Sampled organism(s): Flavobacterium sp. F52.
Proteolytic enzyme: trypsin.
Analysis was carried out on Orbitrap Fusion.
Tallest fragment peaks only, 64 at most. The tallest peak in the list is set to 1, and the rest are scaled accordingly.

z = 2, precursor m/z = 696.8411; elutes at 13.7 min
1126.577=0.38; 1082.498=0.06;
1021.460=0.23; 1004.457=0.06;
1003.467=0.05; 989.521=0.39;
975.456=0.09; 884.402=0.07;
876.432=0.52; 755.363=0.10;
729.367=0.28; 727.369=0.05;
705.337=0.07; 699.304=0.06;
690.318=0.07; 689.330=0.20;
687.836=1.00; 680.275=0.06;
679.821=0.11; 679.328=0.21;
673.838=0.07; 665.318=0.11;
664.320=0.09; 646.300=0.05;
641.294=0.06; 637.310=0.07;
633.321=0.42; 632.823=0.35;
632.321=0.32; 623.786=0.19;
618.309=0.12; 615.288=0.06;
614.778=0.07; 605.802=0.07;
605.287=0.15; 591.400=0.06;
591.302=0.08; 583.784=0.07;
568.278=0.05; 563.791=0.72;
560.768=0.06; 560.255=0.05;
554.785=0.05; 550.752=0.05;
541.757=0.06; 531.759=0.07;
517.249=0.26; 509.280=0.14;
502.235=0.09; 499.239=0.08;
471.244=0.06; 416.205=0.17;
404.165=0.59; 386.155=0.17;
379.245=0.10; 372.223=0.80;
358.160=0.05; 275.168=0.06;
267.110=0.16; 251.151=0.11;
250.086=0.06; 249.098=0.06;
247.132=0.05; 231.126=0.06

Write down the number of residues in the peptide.
It contains 11 residues.

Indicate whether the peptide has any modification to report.
The answer is no.

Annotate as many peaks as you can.
275.168 y2, 372.223 y3, 509.280 y4, 729.367 y6, 876.432 y7, 989.521 y8, 1126.577 y9, 563.791 y9²⁺, 632.321 y10²⁺, 267.110 b2, 404.165 b3, 517.249 b4, 664.320 b5, 884.402 b7, 1021.460 b8, 623.786 b10²⁺, 249.098 b2-H2O, 386.155 b3-H2O, 499.239 b4-H2O, 646.300 b5-H2O, 502.235 b8-H2O²⁺, 550.752 b9-H2O²⁺, 614.778 b10-H2O²⁺, 687.836 precursor-H2O²⁺, 251.151 int HL, 632.823 y10²⁺ iso1, 633.321 y10²⁺ iso2

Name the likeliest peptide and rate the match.
EHHLFGYHPQK
Match confidence: 0.99
Could also be: nothing close

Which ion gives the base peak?
The ion observed at m/z 687.836 is precursor-H2O²⁺. It represents the whole peptide after loss of water.

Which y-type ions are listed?
y2, y3, y4, y6, y7, y8, y9 and y10.